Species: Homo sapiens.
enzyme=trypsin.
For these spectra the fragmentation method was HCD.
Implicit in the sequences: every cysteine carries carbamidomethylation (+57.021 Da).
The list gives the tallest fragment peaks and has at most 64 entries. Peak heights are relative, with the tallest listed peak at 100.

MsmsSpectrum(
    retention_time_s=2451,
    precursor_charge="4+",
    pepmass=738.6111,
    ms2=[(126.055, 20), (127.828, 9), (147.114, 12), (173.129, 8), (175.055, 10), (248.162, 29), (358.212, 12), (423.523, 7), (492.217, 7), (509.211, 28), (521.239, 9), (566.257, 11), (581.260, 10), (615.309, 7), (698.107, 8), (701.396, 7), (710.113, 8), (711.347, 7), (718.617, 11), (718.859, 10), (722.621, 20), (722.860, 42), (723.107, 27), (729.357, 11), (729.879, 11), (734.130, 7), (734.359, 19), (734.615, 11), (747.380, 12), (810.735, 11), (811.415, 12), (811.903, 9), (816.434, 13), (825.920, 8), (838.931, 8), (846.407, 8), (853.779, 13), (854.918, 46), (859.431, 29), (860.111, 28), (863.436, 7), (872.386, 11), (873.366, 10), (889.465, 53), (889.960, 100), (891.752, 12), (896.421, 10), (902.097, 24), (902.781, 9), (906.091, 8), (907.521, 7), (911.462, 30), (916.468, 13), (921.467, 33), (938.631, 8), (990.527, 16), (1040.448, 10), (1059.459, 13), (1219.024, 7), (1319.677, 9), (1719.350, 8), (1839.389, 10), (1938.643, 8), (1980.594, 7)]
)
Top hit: (ac)-M(ox)WENRQNLLSQSHAYQQFLRDTK (90%)
Modified residues: acetylation on the N-terminus and oxidation on M1
Chemical formula: C128H195N39O40S
Precursor error: +0.3 ppm
Source protein: Spectrin beta chain, non-erythrocytic 1 (SPTBN1, Q01082)
Protein's organism: Homo sapiens
Observed mass: 2950.415 Da
Order taken from the database: N4-N7, S12-D21
Fragment ions: 147.114 y_1; 248.162 y_2; 509.211 b_7(2+); 734.359 parent-NH3(4+); 734.615 parent-NH3(4+) 13C; 747.380 y_12(2+); 811.415 y_13(2+); 816.434 y_20(3+); 846.407 y_14-NH3(2+); 854.918 y_14(2+); 859.431 y_21(3+); 902.097 b_21(3+); 911.462 y_15(2+); 921.467 y_22(3+)